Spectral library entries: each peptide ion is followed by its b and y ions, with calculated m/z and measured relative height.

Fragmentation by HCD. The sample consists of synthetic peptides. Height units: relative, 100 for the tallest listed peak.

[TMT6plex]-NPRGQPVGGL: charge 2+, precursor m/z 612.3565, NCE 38
132.102/34.9 y1
189.123/25.4 y2
246.145/17.5 y3
344.213/100.0 b1
345.213/15.9 y4
391.727/61.9 b5^2
392.227/17.5 y8^2
440.254/85.7 b6^2
440.754/25.4 y9^2
441.266/3.2 b2
442.266/66.7 y5
489.788/90.5 b7^2
518.298/50.8 b8^2
546.809/46.0 b9^2
570.325/3.2 y6
597.367/12.7 b3
627.346/3.2 y7
654.388/14.3 b4
782.447/22.2 b5
783.447/7.9 y8
879.500/3.2 b6
880.500/49.2 y9
978.568/9.5 b7
1035.590/4.8 b8
1092.611/3.2 b9

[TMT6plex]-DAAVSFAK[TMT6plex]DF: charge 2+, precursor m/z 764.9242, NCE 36
166.086/6.0 y1
345.197/58.0 b1
416.234/47.0 b2
487.271/100.0 b3
521.792/3.0 y7^2
586.340/65.0 b4
624.871/23.0 b8^2
638.371/25.0 y3
673.372/44.0 b5
682.385/71.0 b9^2
709.408/34.0 y4
820.440/28.0 b6
856.477/25.0 y5
891.477/31.0 b7
943.509/60.0 y6
1042.577/25.0 y7
1113.614/17.0 y8
1184.651/29.0 y9

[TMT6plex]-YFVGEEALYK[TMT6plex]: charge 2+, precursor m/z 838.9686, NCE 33
376.276/85.0 y1
393.234/100.0 b1
539.339/56.0 y2
540.302/96.0 b2
639.370/61.0 b3
652.423/31.0 y3
696.392/16.0 b4
723.460/41.0 y4
825.434/35.0 b5
852.503/36.0 y5
954.477/40.0 b6
1025.514/53.0 b7
1038.567/96.0 y7
1137.635/59.0 y8
1138.598/53.0 b8
1284.704/52.0 y9
1301.661/16.0 b9

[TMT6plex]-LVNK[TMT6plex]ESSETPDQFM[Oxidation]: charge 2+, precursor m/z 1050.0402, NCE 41
166.053/67.0 y1
313.122/40.0 y2
343.254/97.0 b1
441.180/2.0 y3
442.323/43.0 b2
556.366/28.0 b3
608.869/33.0 b7^2
653.260/10.0 y5
673.390/100.0 b8^2
723.914/56.0 b9^2
829.954/75.0 b11^2
893.983/14.0 b12^2
913.624/13.0 b4
1042.666/16.0 b5
1129.698/6.0 b6
1216.730/6.0 b7
1345.773/15.0 b8
1446.820/4.0 b9

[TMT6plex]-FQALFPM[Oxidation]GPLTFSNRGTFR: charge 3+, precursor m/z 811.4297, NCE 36
175.119/40.0 y1
318.682/4.0 y5^2
322.187/7.0 y2
375.704/4.0 y6^2
377.239/32.0 b1
419.220/2.0 y7^2
480.257/11.0 y4
492.754/18.0 y8^2
505.297/36.0 b2
543.278/4.0 y9^2
576.334/63.0 b3
636.358/1.0 y5
648.346/14.0 y11^2
676.857/19.0 y12^2
689.418/96.0 b4
750.401/2.0 y6
798.901/7.0 y14^2
836.487/100.0 b5
872.435/3.0 y15^2
928.977/2.0 y16^2
964.496/5.0 y17^2
984.501/4.0 y8
1028.525/6.0 y18^2
1080.575/4.0 b7
1085.549/8.0 y9
1129.585/6.0 b18^2
1137.596/10.0 b8
1295.686/2.0 y11
1352.707/3.0 y12

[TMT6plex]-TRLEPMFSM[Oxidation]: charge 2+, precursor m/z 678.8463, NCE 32
166.053/47.0 y1
253.085/49.0 y2
365.226/39.0 b4^2
400.154/15.0 y3
413.753/15.0 b5^2
479.273/62.0 b6^2
487.319/8.0 b2
552.807/96.0 b7^2
596.323/100.0 b8^2
600.403/5.0 b3
628.247/22.0 y5
729.446/62.0 b4
826.498/5.0 b5
957.539/73.0 b6
1104.607/52.0 b7
1191.639/16.0 b8

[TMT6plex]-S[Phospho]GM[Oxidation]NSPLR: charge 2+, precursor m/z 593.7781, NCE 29
175.119/100.0 y1
288.203/8.0 y2
385.256/49.0 y3
397.169/46.0 b1
472.288/34.0 y4
601.225/9.0 b3
715.268/11.0 b4
790.388/31.0 y7
802.300/11.0 b5
1012.437/13.0 b7